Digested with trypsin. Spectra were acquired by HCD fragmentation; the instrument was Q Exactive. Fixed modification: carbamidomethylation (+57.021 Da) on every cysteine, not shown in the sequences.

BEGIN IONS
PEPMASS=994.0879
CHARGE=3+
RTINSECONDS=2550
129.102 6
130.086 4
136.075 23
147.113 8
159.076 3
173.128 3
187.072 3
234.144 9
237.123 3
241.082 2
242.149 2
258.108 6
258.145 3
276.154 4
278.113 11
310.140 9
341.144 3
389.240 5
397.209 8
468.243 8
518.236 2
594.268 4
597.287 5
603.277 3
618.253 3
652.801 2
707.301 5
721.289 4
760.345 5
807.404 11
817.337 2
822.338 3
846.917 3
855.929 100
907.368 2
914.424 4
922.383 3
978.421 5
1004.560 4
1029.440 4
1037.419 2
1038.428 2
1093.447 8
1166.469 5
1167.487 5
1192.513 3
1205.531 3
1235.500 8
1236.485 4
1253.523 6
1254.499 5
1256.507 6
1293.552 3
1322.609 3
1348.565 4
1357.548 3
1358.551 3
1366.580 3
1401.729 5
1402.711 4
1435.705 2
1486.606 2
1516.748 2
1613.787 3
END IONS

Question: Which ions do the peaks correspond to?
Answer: 147.113 is y1 +K, 234.144 is y2 +S, 397.209 is y3 +Y, 468.243 is y4 +A, 597.287 is y5 +E, 760.345 is y6 +Y, 978.421 is y8 +AM[Oxidation], 1093.447 is y9 +D, 1256.507 is y10 +Y, 1357.548 is y11 +T, 1486.606 is y12 +E, 187.072 is b2 +DA, 721.289 is b6, 822.338 is b7 +T, 1037.419 is b9 +SQ, 1166.469 is b10 +E, 1253.523 is b11 +S, 1366.580 is b12 +L, 129.102 is y1-H2O, 130.086 is y1-NH3, 914.424 is y8-CH4SO, 1192.513 is y10-CH4SO, 1293.552 is y11-CH4SO, 1235.500 is b11-H2O, 1236.485 is b11-NH3, 618.253 is b11-H2O++, 1348.565 is b12-H2O, 159.076 is a2, 136.075 is imm Y, 1038.428 is b9 isotope, 1358.551 is y11 isotope

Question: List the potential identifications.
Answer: DAYSFHTSQESLQETYDAM[Oxidation]YEAYSK, high, 99%

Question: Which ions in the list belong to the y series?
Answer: y1, y2, y3, y4, y5, y6, y8, y9, y10, y11 and y12.

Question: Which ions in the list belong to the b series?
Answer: b2, b6, b7, b9, b10, b11 and b12.

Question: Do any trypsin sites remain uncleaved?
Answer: None.

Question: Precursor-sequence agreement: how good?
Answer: The error is +0.9 ppm, given a calculated m/z of 994.0870.